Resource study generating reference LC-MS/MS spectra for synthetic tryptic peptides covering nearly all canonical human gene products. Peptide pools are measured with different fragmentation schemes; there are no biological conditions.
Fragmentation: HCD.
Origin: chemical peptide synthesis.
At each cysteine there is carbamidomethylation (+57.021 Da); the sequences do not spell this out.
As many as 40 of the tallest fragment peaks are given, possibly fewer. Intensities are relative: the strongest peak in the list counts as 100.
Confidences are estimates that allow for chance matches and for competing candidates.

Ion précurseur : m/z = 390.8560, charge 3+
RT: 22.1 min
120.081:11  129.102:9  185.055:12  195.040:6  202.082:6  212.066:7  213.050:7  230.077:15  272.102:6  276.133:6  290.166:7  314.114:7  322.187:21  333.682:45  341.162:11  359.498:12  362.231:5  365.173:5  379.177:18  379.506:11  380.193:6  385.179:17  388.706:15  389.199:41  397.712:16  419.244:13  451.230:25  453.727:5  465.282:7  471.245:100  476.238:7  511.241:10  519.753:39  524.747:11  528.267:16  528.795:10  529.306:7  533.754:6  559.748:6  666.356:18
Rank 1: DNFQSKEFR
ID confidence: very high, 99%
PTMs: none
Mass error: -0.3 ppm
Intensity explained: 69%
Bond coverage: 7 of 8
Measured neutral mass: 1169.546 Da
Order taken from the database: F8-R9
Peak assignments: 120.081 is immonium F; 202.082 is a2; 212.066 is b2-H2O; 213.050 is b2-NH3; 230.077 is b2; 276.133 is int FQ; 290.166 is y4 2+; 322.187 is y2; 333.682 is y5 2+; 385.179 is parent-NH3 3+; 388.706 is y6-H2O 2+; 389.199 is y6-NH3 2+; 397.712 is y6 2+; 451.230 is y3; 471.245 is y7 2+; 519.753 is y8-NH3 2+; 528.267 is y8 2+; 666.356 is y5